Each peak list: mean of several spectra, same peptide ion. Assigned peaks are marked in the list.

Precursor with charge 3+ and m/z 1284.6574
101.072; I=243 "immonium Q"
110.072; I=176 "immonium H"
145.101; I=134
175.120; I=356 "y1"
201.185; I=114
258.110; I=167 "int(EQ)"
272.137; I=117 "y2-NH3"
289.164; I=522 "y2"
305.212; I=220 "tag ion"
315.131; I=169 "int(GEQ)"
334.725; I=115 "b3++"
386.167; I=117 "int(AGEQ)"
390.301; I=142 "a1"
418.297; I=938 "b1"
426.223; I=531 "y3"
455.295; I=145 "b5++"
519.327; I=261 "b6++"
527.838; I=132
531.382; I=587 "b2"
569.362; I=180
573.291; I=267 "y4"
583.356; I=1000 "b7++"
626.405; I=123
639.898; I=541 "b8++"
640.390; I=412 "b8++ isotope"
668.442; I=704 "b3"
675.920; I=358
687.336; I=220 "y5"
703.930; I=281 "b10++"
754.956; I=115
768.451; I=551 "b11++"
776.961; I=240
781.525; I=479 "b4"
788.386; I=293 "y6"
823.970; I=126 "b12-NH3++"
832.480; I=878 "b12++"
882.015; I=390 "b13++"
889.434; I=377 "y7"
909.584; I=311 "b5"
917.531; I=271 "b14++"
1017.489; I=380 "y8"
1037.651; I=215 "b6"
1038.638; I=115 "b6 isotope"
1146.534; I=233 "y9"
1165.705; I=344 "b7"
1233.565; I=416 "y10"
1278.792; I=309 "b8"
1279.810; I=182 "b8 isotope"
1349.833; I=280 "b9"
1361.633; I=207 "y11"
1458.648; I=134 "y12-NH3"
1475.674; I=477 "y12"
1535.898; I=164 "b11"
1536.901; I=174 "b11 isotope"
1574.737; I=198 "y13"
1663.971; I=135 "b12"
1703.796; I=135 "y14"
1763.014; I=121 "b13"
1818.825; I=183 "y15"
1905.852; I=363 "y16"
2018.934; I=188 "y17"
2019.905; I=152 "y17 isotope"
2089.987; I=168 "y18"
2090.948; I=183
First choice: [+304.2054]-ILHIQQQLAGEQVALSDEVNQSEQTTNFHNR, 0.99
Modified residues: an iTRAQ 8-plex tag on the N-terminus | Backbone bonds with an ion: 30 of 30 | From protein: Glutaminase 1 (glsA1, P77454) | Position in protein: 139-169

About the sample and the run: Biological source: Escherichia coli. Which fragmentation method? HCD.